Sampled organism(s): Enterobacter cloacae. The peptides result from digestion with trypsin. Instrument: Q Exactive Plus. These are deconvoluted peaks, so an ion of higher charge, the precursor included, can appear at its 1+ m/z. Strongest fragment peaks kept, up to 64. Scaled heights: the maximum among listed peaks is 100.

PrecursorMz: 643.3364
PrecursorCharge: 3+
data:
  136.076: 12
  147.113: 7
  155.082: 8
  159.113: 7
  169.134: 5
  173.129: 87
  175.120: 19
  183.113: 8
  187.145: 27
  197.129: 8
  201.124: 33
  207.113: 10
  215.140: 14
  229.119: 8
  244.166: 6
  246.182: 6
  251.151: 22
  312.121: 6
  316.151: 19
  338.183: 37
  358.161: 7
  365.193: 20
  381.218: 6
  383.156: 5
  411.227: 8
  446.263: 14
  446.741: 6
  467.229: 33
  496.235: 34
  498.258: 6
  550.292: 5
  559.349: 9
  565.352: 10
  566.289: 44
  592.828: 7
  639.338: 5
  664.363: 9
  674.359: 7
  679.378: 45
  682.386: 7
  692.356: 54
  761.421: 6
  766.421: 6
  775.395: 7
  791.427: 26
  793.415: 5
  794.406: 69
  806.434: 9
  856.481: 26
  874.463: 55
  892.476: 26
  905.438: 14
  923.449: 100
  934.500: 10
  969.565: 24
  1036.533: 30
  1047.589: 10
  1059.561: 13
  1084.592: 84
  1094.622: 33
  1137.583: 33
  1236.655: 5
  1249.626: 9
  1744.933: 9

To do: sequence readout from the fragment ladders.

For the precursor at m/z 643.3364 in charge state 3+, the neutral mass is 1926.987 Da.

y ions in order from the C-terminus, measured from water plus a proton (19.018):
y1 175.120: +156.102 = R
y2 338.183: +163.063 = Y
y3 467.229: +129.046 = E
y4 566.289: +99.060 = V
y5 679.378: +113.089 = L/I
y6 794.406: +115.028 = D
y7 923.449: +129.043 = E
y8 1036.533: +113.084 = L/I
y9 1137.583: +101.050 = T
y10 1236.655: +99.072 = V
Last y ion to whole peptide (MH+): 691.34 = a gap that this step does not resolve

Starting from a proton (1.007), the b series reads from the N-terminus:
b2 251.151: +250.144 = perhaps H + L/I (order unknown)
b3 365.193: +114.042 = N
b4 496.235: +131.042 = M
b6 692.356: +196.121 = perhaps P + V (order unknown)
b7 791.427: +99.071 = V
b8 892.476: +101.049 = T
b(n) 1249.626: +357.150 = a gap that this step does not resolve

The steps fix <gap 250.144>NM<gap 196.121>VTLEDLVEYR, where a mass stands for residues that they leave open. Any L could be I.

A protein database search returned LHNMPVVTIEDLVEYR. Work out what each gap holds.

LH accounts for the 250.144 gap (calc. 250.143).
PV accounts for the 196.121 gap (calc. 196.121).
The whole peptide comes to 1926.987 Da, against 1926.987 measured.

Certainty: very high, 99%
Explained peaks:
ion	m/z
imm(Y)	136.076
PV-CO internal	169.134
VT-CO internal	173.129
y1	175.120
VT-H2O internal	183.113
TI-CO internal	187.145
PV internal	197.129
VT internal	201.124
TI internal	215.140
DL internal	229.119
b2	251.151
y2	338.183
IED internal	358.161
b3	365.193
HNM internal	383.156
b8(2+)	446.741
y3	467.229
b4	496.235
y4	566.289
a6	664.363
y5	679.378
b6	692.356
b7	791.427
y6	794.406
b8-H2O	874.463
b8	892.476
y7-H2O	905.438
y7	923.449
y8	1036.533
y9	1137.583
y10	1236.655
b11	1249.626